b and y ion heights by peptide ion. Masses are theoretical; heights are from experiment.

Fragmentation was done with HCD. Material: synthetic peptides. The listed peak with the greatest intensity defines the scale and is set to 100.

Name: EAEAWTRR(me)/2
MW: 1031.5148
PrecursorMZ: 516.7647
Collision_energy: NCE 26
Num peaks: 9
189.135 34 y1
201.087 17 b2
330.130 10 b3
352.204 88 y5^2+
401.167 4 b4
416.725 10 y6^2+
446.283 8 y3
452.243 100 y7^2+
844.395 30 b7

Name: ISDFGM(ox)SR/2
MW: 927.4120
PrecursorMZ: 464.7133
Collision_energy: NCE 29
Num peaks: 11
175.119 7 y1
201.123 21 b2
262.151 2 y2
307.142 2 y5^2+
316.150 7 b3
408.171 2 y7^2+
409.186 2 y3
466.208 27 y4
613.276 40 y5
728.303 61 y6
815.335 100 y7

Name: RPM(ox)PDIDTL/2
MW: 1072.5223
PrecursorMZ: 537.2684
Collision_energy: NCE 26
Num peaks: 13
132.102 33 y1
233.150 40 y2
254.161 11 b2
307.142 6 b5^2+
363.684 3 b6^2+
401.197 14 b3
421.197 13 b7^2+
471.721 44 b8^2+
613.276 23 b5
673.340 3 y6
726.360 43 b6
841.387 100 b7
942.435 67 b8

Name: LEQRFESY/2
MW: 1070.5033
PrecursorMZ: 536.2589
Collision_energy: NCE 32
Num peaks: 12
182.081 67 y1
243.134 23 b2
269.113 37 y2
371.193 1 b3
402.206 2 b6^2+
527.294 15 b4
674.362 9 b5
701.325 17 y5
803.405 53 b6
829.384 100 y6
890.437 28 b7
958.427 59 y7

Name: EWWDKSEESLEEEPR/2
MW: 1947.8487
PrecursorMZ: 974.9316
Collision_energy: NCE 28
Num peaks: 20
272.172 62 y2
316.129 32 b2
401.214 22 y3
430.211 13 y7^2+
502.208 20 b3
530.257 24 y4
659.299 22 y5
666.818 22 y11^2+
724.331 15 y12^2+
817.371 66 y13^2+
832.362 12 b6
859.416 40 y7
910.410 30 y14^2+
988.458 22 y8
1090.448 20 b8
1117.501 42 y9
1204.533 100 y10
1332.628 30 y11
1447.655 42 y12
1677.692 11 b13

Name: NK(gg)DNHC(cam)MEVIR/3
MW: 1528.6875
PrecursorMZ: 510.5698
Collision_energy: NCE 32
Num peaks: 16
175.119 47 y1
288.203 20 y2
357.188 13 b2
387.271 39 y3
404.196 7 y6^2+
472.215 7 b3
472.726 52 y7^2+
516.314 68 y4
529.747 32 y8^2+
587.261 83 y9^2+
647.354 74 y5
708.330 76 y10^2+
723.317 10 b5
807.385 100 y6
944.444 18 y7
1058.487 8 y8

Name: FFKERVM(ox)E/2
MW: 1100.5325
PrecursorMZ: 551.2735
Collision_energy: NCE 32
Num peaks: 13
148.060 3 y1
295.096 6 y2
295.144 11 b2
354.695 2 b5^2+
394.164 2 y3
404.205 38 y6^2+
477.747 49 b7^2+
550.265 12 y4
552.282 3 b4
679.308 54 y5
708.383 6 b5
807.403 100 y6
954.487 21 b7

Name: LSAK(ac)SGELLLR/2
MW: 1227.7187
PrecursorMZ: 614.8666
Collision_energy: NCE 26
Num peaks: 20
175.119 7 y1
201.123 11 b2
272.160 2 b3
288.203 12 y2
401.287 9 y3
442.266 17 b4
479.290 21 y8^2+
514.371 9 y4
514.809 38 y9^2+
529.298 4 b5
558.325 18 y10^2+
643.414 5 y5
700.435 36 y6
715.362 3 b7
787.467 100 y7
828.446 3 b8
941.530 3 b9
957.573 23 y8
1028.610 18 y9
1115.642 7 y10

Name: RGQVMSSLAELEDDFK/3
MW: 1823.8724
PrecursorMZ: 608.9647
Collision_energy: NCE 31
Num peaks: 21
147.113 36 y1
286.652 29 b5^2+
294.181 40 y2
342.188 9 b3
383.685 6 y6^2+
409.208 17 y3
430.226 9 b8^2+
441.257 58 b4
465.745 11 b9^2+
524.235 31 y4
572.297 36 b5
653.278 67 y5
659.329 18 b6
746.361 100 b7
766.362 70 y6
859.445 55 b8
895.404 68 y7
930.483 28 b9
966.441 85 y8
1059.525 31 b10
1253.590 9 y11